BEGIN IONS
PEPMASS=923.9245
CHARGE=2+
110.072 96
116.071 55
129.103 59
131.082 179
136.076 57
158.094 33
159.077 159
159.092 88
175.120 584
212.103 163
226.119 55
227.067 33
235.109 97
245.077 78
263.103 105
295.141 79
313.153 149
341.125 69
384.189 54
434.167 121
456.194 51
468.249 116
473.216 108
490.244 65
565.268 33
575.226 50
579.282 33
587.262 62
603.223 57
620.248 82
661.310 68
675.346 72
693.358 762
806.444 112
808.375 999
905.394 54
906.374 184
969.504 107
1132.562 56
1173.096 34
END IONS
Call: SAEDPNTYYIPQGTYK [fairly high]
PTMs: none
Chemical formula: C83H119N19O29
Calculated monoisotopic mass: 1845.8421 Da
Error: -4.1 ppm
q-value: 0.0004
Protein match: Pentafunctional AROM polypeptide (aro-1, Q8X071)
Protein positions: 615-630
Observed mass: 1845.834 Da
Residues whose order the peaks leave open: S1-A2, E3-T7, P11-Q12, G13-K16
Annotation: 468.249 y4, 693.358 y6, 806.444 y7, 969.504 y8, 1132.562 y9, 159.077 b2, 129.103 y1-18, 579.282 y5-17, 675.346 y6-18, 131.082 a2, 295.141 int. PNT-18, 313.153 int. PNT, 384.189 int. PQGT, 136.076 imm. Y

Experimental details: Organism(s): Neurospora crassa. Digestion protease: trypsin. Recorded on Q Exactive.